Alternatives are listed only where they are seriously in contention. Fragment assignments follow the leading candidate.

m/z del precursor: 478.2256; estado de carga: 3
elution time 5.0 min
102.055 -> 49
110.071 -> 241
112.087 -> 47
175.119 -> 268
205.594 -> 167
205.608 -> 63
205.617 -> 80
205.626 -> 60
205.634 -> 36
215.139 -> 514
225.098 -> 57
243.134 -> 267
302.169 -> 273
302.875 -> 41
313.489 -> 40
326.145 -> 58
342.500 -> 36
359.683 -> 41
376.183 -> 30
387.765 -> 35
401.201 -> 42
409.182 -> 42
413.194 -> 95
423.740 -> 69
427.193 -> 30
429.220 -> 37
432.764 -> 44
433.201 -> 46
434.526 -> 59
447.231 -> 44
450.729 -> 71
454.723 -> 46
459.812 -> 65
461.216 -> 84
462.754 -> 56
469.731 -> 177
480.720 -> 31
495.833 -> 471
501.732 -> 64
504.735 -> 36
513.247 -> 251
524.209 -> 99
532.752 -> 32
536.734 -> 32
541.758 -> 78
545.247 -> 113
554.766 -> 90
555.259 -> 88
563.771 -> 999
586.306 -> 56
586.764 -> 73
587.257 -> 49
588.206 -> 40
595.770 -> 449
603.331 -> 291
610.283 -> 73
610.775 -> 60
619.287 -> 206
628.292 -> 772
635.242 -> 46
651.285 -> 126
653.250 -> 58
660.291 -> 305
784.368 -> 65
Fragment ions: immonium E at 102.06; immonium H at 110.07; immonium R-NH3 at 112.09; y1 at 175.12; a2 at 215.14; b2 at 243.13; y5²⁺ at 302.17; int. TSH at 326.15; y6²⁺ at 359.68; y7-CH4SO²⁺ at 401.20; int. GTNR at 429.22; y7²⁺ at 433.20; y8-CH4SO²⁺ at 469.73; y8²⁺ at 501.73; y9-CH4SO²⁺ at 513.25; y9-NH3²⁺ at 536.73; y9²⁺ at 545.25; y10-CH4SO²⁺ at 563.77; y5-NH3 at 586.31; y10-H2O²⁺ at 586.76; y10-NH3²⁺ at 587.26; y10²⁺ at 595.77; y5 at 603.33; y11-CH4SO²⁺ at 628.29; y11-H2O²⁺ at 651.29; y11²⁺ at 660.29
Proposed sequence: IETSHM(ox)DGTNRR (0.99)
Mods: oxidation on M6 | Chemical formula: C55H93N21O22S | Explained intensity: 67% | Backbone bonds with an ion: 8 of 11 | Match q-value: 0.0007 | Source protein: Nidogen-1 (Nid1, P10493) | Position in protein: 1088-1099 | Taxon: Mus musculus | Precursor neutral mass: 1431.655 Da

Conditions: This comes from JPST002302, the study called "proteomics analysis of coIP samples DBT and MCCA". Sample origin: Mus musculus. The sample: treatment: IgG control pull-down. Proteins were digested with trypsin. Recorded with HCD fragmentation (instrument: Q Exactive).